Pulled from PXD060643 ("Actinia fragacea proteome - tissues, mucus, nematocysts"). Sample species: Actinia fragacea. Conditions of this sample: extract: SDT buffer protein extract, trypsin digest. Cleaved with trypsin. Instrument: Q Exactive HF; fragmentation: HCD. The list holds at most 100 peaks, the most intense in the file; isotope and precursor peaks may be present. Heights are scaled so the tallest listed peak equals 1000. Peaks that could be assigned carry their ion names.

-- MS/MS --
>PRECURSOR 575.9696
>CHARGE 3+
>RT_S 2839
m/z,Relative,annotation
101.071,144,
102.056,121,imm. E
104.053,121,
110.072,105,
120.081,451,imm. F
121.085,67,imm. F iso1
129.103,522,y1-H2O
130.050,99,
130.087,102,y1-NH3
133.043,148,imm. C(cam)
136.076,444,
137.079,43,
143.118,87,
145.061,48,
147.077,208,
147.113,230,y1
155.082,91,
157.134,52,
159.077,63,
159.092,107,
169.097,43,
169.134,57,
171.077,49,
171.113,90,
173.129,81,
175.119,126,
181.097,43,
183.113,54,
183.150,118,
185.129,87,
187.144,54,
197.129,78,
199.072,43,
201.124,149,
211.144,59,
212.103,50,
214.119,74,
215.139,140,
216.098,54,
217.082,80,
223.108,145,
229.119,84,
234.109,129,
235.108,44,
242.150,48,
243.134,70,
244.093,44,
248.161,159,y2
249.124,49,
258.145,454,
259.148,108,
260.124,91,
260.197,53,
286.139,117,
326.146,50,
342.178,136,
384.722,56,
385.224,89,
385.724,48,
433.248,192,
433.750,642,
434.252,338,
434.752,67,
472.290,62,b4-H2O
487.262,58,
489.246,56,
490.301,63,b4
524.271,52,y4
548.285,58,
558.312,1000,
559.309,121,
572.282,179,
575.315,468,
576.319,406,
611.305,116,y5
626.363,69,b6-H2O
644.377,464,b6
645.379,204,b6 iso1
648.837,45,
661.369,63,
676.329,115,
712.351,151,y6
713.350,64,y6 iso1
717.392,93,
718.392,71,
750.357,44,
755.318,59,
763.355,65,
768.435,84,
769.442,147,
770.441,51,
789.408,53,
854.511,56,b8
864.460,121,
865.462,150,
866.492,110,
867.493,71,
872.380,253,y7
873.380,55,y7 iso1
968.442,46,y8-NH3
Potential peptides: {"KLFTPGPLC[Carbamidomethyl]TSFETK": "99%"}
PTMs: carbamidomethylation on C9 | Formula: C79H124N18O23S | Precursor mass error: +3.6 ppm | Matched intensity: 26% | Backbone bonds with an ion: 8 of 14 | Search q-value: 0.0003